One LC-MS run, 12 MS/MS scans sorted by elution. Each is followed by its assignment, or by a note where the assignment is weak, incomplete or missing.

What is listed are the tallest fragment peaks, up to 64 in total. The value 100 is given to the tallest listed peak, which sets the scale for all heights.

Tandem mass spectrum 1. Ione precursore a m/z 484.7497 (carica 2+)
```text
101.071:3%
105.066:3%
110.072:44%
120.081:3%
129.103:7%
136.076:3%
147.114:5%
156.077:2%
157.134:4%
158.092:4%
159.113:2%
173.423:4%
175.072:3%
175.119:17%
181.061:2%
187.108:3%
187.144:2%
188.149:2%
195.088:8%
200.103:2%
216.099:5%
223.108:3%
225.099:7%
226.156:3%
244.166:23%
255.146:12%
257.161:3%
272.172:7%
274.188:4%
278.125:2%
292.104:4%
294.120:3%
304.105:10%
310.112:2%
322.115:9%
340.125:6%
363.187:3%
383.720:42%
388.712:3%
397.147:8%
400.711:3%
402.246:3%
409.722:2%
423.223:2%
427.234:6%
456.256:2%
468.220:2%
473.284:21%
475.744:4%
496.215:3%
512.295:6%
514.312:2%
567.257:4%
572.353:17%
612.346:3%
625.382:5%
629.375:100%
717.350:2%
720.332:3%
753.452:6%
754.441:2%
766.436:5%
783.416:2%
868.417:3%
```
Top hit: unassigned
Precursor neutral mass: 967.485 Da

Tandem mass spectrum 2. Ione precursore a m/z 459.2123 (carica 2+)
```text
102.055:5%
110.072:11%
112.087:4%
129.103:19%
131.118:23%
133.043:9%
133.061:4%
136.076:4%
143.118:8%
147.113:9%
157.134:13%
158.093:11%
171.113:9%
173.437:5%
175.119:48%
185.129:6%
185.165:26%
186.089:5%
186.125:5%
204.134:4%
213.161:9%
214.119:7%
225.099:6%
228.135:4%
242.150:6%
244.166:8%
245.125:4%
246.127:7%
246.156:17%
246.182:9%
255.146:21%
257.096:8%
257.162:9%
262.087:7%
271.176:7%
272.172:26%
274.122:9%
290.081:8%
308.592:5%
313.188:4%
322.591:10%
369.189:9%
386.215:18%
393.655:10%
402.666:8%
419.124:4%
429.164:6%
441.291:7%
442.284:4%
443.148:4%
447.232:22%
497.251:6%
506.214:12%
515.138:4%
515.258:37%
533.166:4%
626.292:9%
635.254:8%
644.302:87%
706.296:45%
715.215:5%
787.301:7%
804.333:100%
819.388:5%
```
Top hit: IC(+57.02)EENPR - very high
Theoretical neutral mass: 916.4073 Da | Share of listed intensity explained: 53% | Precursor neutral mass: 916.410 Da
Interpreted peaks: 102.055 [imm E], 112.087 [imm R-NH3], 133.043 [imm C(cam)], 158.093 [y1-NH3], 175.119 [y1], 246.127 [a2], 255.146 [y2-NH3], 262.087 [int C(+57.02)E-CO], 272.172 [y2], 274.122 [b2], 290.081 [int C(+57.02)E], 369.189 [y3-NH3], 386.215 [y3], 402.666 [y6++], 419.124 [int C(+57.02)EE], 497.251 [y4-H2O], 515.258 [y4], 533.166 [int C(+57.02)EEN], 626.292 [y5-H2O], 644.302 [y5], 787.301 [y6-NH3], 804.333 [y6]

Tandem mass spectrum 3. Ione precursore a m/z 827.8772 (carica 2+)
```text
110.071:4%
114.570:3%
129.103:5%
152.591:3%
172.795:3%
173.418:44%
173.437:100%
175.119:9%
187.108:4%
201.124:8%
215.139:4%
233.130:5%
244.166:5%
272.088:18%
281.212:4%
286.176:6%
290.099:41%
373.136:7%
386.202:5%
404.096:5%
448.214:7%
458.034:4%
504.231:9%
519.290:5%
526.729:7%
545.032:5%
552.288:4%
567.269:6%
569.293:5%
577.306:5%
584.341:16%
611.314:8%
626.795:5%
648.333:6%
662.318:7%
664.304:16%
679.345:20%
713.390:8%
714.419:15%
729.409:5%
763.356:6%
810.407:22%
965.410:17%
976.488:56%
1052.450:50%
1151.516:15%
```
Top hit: SSDITVSSDDEESKR - very high
Theoretical neutral mass: 1653.7330 Da | Share of listed intensity explained: 31% | Precursor neutral mass: 1653.740 Da
Interpreted peaks: 175.119 [y1], 272.088 [b3-H2O], 290.099 [b3], 504.231 [b5], 519.290 [y4], 526.729 [y9++], 626.795 [y11++], 648.333 [y5], 763.356 [y6], 965.410 [y8], 1052.450 [y9], 1151.516 [y10]

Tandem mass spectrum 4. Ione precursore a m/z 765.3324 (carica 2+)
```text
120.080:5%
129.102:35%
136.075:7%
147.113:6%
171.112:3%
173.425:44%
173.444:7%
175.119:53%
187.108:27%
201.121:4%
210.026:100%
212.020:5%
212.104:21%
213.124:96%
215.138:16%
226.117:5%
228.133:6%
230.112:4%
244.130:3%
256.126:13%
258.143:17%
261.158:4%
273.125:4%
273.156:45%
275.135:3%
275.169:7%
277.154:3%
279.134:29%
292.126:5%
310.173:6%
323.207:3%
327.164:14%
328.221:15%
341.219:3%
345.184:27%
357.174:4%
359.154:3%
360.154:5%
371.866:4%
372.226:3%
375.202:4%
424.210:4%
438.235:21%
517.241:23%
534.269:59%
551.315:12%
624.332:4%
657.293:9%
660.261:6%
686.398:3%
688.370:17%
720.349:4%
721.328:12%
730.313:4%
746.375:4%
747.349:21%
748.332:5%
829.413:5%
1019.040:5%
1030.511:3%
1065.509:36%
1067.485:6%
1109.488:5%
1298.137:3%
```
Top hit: unassigned
Precursor neutral mass: 1528.650 Da

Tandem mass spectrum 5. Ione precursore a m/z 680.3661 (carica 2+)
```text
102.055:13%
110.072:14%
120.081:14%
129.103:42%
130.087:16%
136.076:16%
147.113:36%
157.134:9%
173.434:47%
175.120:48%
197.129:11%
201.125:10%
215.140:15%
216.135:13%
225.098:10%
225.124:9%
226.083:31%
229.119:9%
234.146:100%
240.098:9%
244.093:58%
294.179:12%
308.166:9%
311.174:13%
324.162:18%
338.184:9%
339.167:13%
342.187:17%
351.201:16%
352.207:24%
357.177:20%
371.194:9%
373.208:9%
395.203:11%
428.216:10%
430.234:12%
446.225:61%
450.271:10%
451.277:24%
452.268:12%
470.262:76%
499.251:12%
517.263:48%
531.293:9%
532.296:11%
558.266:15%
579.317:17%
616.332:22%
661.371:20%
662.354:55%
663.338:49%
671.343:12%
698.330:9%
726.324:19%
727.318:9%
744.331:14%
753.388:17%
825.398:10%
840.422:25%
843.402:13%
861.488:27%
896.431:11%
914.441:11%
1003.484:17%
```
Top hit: no reliable match
Precursor neutral mass: 1358.718 Da
Some peaks fit a peptide that may have been co-isolated: ENLYSHVAPDSK [z=2] - 147.113 [y1], 234.146 [y2], 244.093 [b2], 357.177 [b3], 446.225 [y4], 517.263 [y5], 616.332 [y6], 744.331 [b6], 753.388 [y7], 840.422 [y8], 843.402 [b7], 914.441 [b8], 1003.484 [y9]

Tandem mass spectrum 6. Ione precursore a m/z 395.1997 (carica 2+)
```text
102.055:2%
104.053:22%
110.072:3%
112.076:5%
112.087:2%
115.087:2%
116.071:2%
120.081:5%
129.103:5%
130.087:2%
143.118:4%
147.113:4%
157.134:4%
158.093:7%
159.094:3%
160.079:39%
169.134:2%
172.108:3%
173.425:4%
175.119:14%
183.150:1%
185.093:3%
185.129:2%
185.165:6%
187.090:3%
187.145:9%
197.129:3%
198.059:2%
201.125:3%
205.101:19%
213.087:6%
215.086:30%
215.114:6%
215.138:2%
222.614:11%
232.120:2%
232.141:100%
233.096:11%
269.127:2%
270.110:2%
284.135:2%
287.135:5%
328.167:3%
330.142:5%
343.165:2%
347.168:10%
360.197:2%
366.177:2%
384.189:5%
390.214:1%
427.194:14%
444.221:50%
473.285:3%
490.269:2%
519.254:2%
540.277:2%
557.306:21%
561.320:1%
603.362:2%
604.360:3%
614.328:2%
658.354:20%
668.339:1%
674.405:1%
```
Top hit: MTLPDGR - high
Theoretical neutral mass: 788.3851 Da | Share of listed intensity explained: 72% | Precursor neutral mass: 788.385 Da
Interpreted peaks: 104.053 [imm M], 112.087 [imm R-NH3], 158.093 [y1-NH3], 175.119 [y1], 185.093 [int PD-CO], 187.145 [int TL-CO], 197.129 [int TL-H2O], 205.101 [a2], 213.087 [int PD], 215.086 [b2-H2O], 215.114 [y2-NH3], 215.138 [int TL], 222.614 [y4++], 232.141 [y2], 233.096 [b2], 270.110 [int PDG], 328.167 [b3-H2O], 330.142 [y3-NH3], 347.168 [y3], 427.194 [y4-NH3], 444.221 [y4], 540.277 [y5-NH3], 557.306 [y5], 658.354 [y6]

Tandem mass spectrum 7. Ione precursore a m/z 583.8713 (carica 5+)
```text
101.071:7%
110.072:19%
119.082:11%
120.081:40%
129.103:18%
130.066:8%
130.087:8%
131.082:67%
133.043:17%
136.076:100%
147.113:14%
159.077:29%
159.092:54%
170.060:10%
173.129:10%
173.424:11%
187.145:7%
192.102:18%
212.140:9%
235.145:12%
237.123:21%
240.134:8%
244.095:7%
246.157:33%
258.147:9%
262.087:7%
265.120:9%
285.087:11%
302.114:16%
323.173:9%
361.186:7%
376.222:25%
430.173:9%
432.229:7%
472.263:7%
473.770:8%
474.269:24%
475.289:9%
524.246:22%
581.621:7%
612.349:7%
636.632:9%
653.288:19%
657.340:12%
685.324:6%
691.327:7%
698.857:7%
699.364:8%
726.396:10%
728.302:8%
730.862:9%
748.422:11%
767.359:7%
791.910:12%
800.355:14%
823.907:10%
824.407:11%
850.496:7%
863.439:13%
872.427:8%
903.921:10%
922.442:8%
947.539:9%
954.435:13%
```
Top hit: no reliable match
Precursor neutral mass: 2914.320 Da

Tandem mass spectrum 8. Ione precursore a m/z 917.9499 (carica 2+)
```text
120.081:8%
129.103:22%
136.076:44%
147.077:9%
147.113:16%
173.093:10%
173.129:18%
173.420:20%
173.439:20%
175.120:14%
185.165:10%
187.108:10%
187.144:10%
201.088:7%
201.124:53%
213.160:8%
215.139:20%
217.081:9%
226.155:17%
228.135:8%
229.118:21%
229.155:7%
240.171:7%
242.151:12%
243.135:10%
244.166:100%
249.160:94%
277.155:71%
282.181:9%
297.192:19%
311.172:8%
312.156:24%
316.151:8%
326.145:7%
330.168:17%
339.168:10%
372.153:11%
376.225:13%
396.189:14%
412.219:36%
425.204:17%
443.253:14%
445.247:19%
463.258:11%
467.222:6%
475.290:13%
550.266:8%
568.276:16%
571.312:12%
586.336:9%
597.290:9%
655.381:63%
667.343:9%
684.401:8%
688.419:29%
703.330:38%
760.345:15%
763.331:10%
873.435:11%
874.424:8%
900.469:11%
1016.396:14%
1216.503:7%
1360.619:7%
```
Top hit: YIVSIDDDC(+57.02)VPAKDPK - high
Theoretical neutral mass: 1833.8819 Da | Share of listed intensity explained: 44% | Precursor neutral mass: 1833.885 Da
Interpreted peaks: 129.103 [y1-H2O], 136.076 [imm Y], 147.113 [y1], 226.155 [y2-H2O], 244.166 [y2], 249.160 [a2], 277.155 [b2], 297.192 [int PAK], 316.151 [int SID], 376.225 [b3], 412.219 [int PAKD], 445.247 [b4-H2O], 463.258 [b4], 655.381 [y6]

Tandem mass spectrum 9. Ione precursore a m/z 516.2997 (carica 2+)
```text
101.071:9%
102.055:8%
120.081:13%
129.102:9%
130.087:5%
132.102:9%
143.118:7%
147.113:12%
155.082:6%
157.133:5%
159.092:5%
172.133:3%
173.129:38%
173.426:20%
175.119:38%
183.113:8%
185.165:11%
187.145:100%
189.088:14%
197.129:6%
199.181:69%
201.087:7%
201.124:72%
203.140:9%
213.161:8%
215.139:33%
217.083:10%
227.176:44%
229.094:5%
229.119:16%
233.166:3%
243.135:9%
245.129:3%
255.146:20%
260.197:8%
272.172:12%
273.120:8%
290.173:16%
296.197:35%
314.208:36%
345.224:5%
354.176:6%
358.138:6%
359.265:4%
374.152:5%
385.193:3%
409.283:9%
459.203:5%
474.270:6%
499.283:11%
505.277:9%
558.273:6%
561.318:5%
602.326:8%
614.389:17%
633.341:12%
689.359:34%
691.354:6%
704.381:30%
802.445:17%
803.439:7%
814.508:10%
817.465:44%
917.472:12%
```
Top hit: TLLANC(+57.02)VLK - high
Theoretical neutral mass: 1030.5845 Da | Share of listed intensity explained: 27% | Precursor neutral mass: 1030.585 Da
Interpreted peaks: 129.102 [y1-H2O], 130.087 [y1-NH3], 147.113 [y1], 187.145 [a2], 197.129 [b2-H2O], 215.139 [b2], 260.197 [y2], 359.265 [y3], 374.152 [int NC(+57.02)V], 459.203 [int LANC(+57.02)], 633.341 [y5], 704.381 [y6], 817.465 [y7]

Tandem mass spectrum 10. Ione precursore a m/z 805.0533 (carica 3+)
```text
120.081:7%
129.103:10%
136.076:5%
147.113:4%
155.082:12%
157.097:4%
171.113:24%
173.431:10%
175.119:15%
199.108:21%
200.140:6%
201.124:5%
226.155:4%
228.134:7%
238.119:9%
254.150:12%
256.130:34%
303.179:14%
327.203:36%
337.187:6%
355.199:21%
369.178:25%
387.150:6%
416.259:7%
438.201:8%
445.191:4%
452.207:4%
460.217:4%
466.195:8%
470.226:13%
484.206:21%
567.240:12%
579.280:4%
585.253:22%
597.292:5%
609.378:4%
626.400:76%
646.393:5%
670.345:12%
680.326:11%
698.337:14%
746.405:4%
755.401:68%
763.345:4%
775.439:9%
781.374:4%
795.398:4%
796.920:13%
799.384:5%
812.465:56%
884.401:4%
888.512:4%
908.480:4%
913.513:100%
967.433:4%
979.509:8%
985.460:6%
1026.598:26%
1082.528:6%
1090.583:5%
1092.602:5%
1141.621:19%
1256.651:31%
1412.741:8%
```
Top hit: KGDFADEASATTESDIEETLKR - low
Precursor neutral mass: 2412.138 Da
Interpreted peaks: 120.081 [imm F], 175.119 [y1], 200.140 [y3-NH3++], 452.207 [b9-H2O++], 646.393 [y5], 763.345 [b7], 775.439 [y6], 799.384 [prec-NH3+++], 884.401 [b17++], 888.512 [y7], 1090.583 [y9]

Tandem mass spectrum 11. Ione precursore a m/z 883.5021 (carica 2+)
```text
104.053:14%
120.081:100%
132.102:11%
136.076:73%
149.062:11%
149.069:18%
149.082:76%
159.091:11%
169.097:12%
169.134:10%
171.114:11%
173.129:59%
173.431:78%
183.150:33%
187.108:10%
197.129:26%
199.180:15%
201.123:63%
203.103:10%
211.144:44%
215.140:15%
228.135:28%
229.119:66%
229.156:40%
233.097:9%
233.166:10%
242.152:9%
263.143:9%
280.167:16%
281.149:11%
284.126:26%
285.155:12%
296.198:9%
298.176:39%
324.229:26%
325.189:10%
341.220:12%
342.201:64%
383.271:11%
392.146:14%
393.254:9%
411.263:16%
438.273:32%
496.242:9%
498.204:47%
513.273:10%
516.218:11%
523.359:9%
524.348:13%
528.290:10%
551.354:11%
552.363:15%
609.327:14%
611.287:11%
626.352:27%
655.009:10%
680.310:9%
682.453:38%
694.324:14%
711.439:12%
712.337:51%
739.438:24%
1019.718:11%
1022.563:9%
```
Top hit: not identified
Precursor neutral mass: 1764.990 Da

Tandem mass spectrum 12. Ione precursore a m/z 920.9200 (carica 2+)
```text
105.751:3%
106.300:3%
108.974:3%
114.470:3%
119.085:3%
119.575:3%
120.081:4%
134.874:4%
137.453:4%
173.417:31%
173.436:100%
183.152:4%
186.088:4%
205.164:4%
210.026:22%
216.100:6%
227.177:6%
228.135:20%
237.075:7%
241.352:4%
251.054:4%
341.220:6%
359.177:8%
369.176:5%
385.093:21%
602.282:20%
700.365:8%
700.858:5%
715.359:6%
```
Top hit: none found
Precursor neutral mass: 1839.825 Da

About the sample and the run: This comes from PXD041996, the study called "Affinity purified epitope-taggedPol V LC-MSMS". Organism(s): Arabidopsis thaliana. Enzymatic digestion was performed using trypsin. Instrument: Q Exactive (fragmentation by HCD).